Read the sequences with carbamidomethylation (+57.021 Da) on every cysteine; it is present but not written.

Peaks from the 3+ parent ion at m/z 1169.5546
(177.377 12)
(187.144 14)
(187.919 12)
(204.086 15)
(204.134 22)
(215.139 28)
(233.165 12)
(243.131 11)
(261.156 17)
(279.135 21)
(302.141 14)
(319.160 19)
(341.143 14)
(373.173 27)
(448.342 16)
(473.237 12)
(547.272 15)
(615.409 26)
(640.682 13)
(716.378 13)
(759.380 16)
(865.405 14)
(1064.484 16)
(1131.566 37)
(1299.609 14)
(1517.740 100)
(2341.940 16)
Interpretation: TLLEDEFPN(deam)ELEITGEGTPSTTGWLEVEVN(deam)GK (0.45)
Observed mass: 3505.642 Da
Fragment ions: 204.13 (y2 +GK), 319.16 (y3 +N(deam)), 547.27 (y5 +EV), 1131.57 (y10), 1517.74 (y14), 759.38 (y14(2+)), 215.14 (b2 +TL), 187.14 (a2), 243.13 (internal LE)

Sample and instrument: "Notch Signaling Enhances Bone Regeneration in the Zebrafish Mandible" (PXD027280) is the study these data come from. In terms of species, the sample is from Danio rerio. Experimental condition: material: regenerating mandible tissue. The protein sample was treated with trypsin for digestion. The mass spectrometer was Q Exactive HF. Fragments with a clear isotope pattern were recalculated as singly charged ions.